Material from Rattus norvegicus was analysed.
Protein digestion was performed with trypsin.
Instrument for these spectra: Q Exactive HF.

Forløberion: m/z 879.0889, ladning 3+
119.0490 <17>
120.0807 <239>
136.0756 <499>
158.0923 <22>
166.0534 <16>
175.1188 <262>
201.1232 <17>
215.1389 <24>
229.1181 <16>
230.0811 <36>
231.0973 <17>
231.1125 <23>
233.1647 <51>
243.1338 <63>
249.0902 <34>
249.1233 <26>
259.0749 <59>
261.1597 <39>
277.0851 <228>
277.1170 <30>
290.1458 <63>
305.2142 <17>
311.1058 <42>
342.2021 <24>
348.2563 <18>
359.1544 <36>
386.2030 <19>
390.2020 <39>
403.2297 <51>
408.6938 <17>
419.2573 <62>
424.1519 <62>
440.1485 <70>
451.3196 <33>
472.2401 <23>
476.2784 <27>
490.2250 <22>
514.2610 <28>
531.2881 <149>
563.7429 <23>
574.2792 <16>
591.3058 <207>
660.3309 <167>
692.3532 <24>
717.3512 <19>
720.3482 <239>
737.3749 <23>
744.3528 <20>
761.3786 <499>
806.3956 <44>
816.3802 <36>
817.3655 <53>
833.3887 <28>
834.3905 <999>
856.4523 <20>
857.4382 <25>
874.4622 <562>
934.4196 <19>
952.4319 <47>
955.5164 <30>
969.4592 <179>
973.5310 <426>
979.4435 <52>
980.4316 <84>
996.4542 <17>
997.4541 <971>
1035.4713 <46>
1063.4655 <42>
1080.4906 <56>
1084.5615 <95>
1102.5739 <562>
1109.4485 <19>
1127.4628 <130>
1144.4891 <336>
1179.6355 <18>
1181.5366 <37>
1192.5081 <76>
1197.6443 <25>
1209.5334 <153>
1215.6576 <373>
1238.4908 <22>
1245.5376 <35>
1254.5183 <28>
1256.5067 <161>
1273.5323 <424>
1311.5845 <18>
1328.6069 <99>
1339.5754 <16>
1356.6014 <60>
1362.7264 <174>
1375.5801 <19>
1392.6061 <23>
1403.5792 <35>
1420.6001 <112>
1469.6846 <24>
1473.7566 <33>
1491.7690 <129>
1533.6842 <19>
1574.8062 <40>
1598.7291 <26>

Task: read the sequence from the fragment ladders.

Converting the precursor at m/z 879.0889 (3+) to neutral mass gives 2634.245 Da.

For the y series, read from the C-terminus and start from water plus a proton (19.018):
y1 175.1188: +156.1010 = R
y2 290.1458: +115.0270 = D
y3 403.2297: +113.0839 = L/I
y4 531.2881: +128.0584 = Q
y5 660.3309: +129.0428 = E
y6 761.3786: +101.0477 = T
y7 874.4622: +113.0836 = L/I
y8 973.5310: +99.0688 = V
y9 1102.5739: +129.0429 = E
y10 1215.6576: +113.0837 = L/I
y11 1362.7264: +147.0688 = F
y12 1491.7690: +129.0426 = E
The gap from the last y ion to the whole peptide (MH+) is 1143.48, which corresponds to a gap, not read here

b ladder, read from the N-terminal end, beginning with a proton (1.007):
b1 419.2573: +418.2500 = N with the terminal +304.21
b2 476.2784: +57.0211 = G
b3 591.3058: +115.0274 = D
b4 720.3482: +129.0424 = E
b5 834.3905: +114.0423 = N
b6 997.4541: +163.0636 = Y
b7 1144.4891: +147.0350 = M(+15.99)
b8 1273.5323: +129.0432 = E
b9 1420.6001: +147.0678 = F
b10 1533.6842: +113.0841 = L/I

We match the spectrum to [TMTpro]-NGDENYM[Oxidation]EFLEVLTEQLDR, calculated mass 2634.244 Da. The mass differences alone cannot distinguish L from I.

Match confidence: very high
Peak annotations:
175.1188: y1
290.1458: y2
403.2297: y3
531.2881: y4
660.3309: y5
761.3786: y6
874.4622: y7
973.5310: y8
1102.5739: y9
1215.6576: y10
1362.7264: y11
1491.7690: y12
1080.4906: y17 2+
419.2573: b1
476.2784: b2
591.3058: b3
720.3482: b4
834.3905: b5
997.4541: b6
1144.4891: b7
1273.5323: b8
1420.6001: b9
1533.6842: b10
158.0923: y1-NH3
386.2030: y3-NH3
514.2610: y4-NH3
744.3528: y6-NH3
856.4523: y7-H2O
857.4382: y7-NH3
955.5164: y8-H2O
1084.5615: y9-H2O
1197.6443: y10-H2O
1473.7566: y12-H2O
1574.8062: y13-CH4SO
574.2792: b3-NH3
816.3802: b5-H2O
817.3655: b5-NH3
979.4435: b6-H2O
980.4316: b6-NH3
1127.4628: b7-NH3
1209.5334: b8-CH4SO
1256.5067: b8-NH3
1356.6014: b9-CH4SO
1403.5792: b9-NH3
1469.6846: b10-CH4SO
1598.7291: b11-CH4SO
692.3532: a4
806.3956: a5
969.4592: a6
1245.5376: a8
1392.6061: a9
201.1232: internal EV-CO
215.1389: internal LT
229.1181: internal EV
231.0973: internal TE
233.1647: internal FL-CO
243.1338: internal LE
249.0902: internal M[Oxidation]E-CO
249.1233: internal EF-CO
259.0749: internal M[Oxidation]E-H2O
261.1597: internal FL
277.0851: internal M[Oxidation]E
277.1170: internal EF
311.1058: internal YM[Oxidation]
342.2021: internal LEV
359.1544: internal TEQ
390.2020: internal EFL
424.1519: internal M[Oxidation]EF
440.1485: internal YM[Oxidation]E
472.2401: internal LTEQ
120.0807: immonium F
136.0756: immonium Y
305.2142: intact tag